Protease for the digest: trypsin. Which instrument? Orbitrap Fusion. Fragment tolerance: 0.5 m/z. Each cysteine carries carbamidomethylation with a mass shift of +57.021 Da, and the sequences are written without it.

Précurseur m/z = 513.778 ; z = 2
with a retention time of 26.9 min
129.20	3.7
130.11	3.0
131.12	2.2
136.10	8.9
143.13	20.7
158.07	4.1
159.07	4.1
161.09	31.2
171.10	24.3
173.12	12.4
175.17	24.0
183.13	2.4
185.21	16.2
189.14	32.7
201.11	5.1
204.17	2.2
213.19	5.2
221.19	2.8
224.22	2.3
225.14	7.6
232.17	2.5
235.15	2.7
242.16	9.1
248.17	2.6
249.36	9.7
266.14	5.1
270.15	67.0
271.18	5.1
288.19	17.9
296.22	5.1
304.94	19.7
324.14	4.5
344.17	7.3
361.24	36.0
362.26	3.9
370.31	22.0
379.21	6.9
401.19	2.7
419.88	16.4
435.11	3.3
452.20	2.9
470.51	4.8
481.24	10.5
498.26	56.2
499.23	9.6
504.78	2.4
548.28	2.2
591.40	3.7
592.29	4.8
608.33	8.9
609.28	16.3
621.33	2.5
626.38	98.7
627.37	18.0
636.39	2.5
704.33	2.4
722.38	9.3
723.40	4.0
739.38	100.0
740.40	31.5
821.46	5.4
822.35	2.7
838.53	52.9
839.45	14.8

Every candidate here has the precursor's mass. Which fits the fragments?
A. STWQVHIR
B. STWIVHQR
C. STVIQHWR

C.

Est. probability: 0.99
Fragment matches: 158.07: y1-NH3, 159.07: imm(W), 161.09: a2, 171.10: b2-H2O, 175.17: y1, 189.14: b2, 270.15: b3-H2O, 288.19: b3, 344.17: y2-NH3, 361.24: y2, 362.26: y2 13C, 370.31: y5²⁺, 401.19: b4, 419.88: y6²⁺, 481.24: y3-NH3, 498.26: y3, 499.23: y3 13C, 504.78: p-H2O²⁺, 608.33: y4-H2O, 609.28: y4-NH3, 626.38: y4, 627.37: y4 13C, 722.38: y5-NH3, 723.40: y5-NH3 13C, 739.38: y5, 740.40: y5 13C, 821.46: y6-NH3, 822.35: y6-NH3 13C, 838.53: y6, 839.45: y6 13C